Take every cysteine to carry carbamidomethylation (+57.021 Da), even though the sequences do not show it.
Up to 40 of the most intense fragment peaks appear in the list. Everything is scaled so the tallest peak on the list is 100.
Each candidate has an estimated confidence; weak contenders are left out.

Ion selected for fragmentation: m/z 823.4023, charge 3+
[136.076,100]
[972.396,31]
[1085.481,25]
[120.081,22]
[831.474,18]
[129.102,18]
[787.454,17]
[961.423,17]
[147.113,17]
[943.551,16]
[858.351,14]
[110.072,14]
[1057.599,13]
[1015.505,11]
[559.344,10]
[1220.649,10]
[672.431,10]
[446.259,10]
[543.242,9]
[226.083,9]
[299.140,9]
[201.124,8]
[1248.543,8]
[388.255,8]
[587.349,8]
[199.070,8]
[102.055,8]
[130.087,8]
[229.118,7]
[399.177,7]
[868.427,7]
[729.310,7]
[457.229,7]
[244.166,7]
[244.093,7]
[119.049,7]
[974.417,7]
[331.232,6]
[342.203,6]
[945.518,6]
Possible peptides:
#1 NFHGCLENLYYNGVDIIDLAK | very strong, 99%
Mods: only the fixed ones
Elemental formula: C111H166N28O34S
Calculated mass: 2467.1842 Da
Mass error: +0.4 ppm
Species: Homo sapiens
Measured neutral mass: 2467.185 Da
Residues the ladder does not order: N1-H3, G4-L6, Y11-N12, G13-V14, L19-A20
Interpreted peaks:
[136.076,100] "imm. Y"
[972.396,31] "b8"
[1085.481,25] "b9"
[120.081,22] "imm. F"
[831.474,18] "n/a"
[129.102,18] "y1-H2O"
[787.454,17] "y7"
[961.423,17] "n/a"
[147.113,17] "y1"
[943.551,16] "y9"
[858.351,14] "b7"
[110.072,14] "imm. H"
[1057.599,13] "n/a"
[1015.505,11] "n/a"
[559.344,10] "y5"
[1220.649,10] "y11"
[672.431,10] "y6"
[446.259,10] "y4"
[543.242,9] "b9 2+"
[226.083,9] "int(EN-H2O)"
[299.140,9] "n/a"
[201.124,8] "y2-NH3"
[1248.543,8] "b10"
[388.255,8] "n/a"
[587.349,8] "n/a"
[199.070,8] "n/a"
[102.055,8] "imm. E"
[130.087,8] "y1-NH3"
[229.118,7] "int(DI)"
[399.177,7] "b3"
[868.427,7] "n/a"
[729.310,7] "b6"
[457.229,7] "int(DIID)"
[244.166,7] "n/a"
[244.093,7] "int(EN)"
[119.049,7] "n/a"
[974.417,7] "n/a"
[331.232,6] "y3"
[342.203,6] "int(DII)"
[945.518,6] "n/a"

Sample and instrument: Sample species: Homo sapiens. Sample details: material: cerebrospinal fluid; method: label-free nanoLC-MS/MS, Q Exactive DDA Top12. The fragmentation method was HCD.